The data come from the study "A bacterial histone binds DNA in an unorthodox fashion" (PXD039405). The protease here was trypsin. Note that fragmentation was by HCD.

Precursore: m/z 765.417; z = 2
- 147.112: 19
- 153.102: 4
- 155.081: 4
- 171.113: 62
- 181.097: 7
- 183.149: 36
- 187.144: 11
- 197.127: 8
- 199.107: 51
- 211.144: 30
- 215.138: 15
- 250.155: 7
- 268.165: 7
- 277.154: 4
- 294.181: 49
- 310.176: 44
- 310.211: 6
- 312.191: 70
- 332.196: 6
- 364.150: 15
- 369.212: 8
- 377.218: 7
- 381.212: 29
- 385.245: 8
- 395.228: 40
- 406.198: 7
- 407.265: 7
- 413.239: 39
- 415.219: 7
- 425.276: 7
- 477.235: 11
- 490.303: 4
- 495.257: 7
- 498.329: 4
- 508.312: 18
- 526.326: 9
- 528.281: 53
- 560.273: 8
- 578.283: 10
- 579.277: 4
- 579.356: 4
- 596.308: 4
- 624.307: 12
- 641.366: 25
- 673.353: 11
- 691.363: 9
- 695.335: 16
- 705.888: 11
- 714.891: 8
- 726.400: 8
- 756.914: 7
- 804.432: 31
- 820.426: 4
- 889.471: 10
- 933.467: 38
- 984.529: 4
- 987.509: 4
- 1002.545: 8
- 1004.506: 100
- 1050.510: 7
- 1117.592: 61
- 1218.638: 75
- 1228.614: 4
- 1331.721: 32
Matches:
1) TPLTLAEYLFAYK, 0.99
Calculated mass: 1528.8177 Da
Matched intensity: 88%
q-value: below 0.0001
Protein match: Transglycosylase SLT domain-containing protein (B9G79_05610, A0A1Z3N6Q1)
Location: 435-447
Organism: Bdellovibrio bacteriovorus
Order not fixed by the main ion series: none
Assignments: 1004.506 y8 | 1218.638 y10 | 312.191 b3 | 171.113 a2 | 1117.592 y9 | 528.281 y4 | 199.107 b2 | 294.181 b3-H2O | 310.176 y2 | 395.228 b4-H2O | 413.239 b4 | 933.467 y7 | 183.149 int. PL-CO | 1331.721 y11 | 804.432 y6 | 211.144 int. PL | 381.212 y3 | 641.366 y5 | 147.112 y1 | 508.312 b5-H2O | 364.150 int. AEY | 215.138 int. LT | 477.235 int. LAEY | 705.888 y12-H2O 2+ | 187.144 int. LT-CO | 889.471 b8 | 526.326 b5 | 714.891 y12 2+ | 726.400 b7 | 1002.545 b9 | 197.127 int. LT-H2O | 385.245 a4 | 415.219 int. TLAE | 181.097 b2-H2O | 406.198 int. EYL | 495.257 int. YLFA | 425.276 int. PLTL | 332.196 int. LFA | 579.356 b6-H2O | 984.529 b9-H2O | 277.154 int. YL | 498.329 a5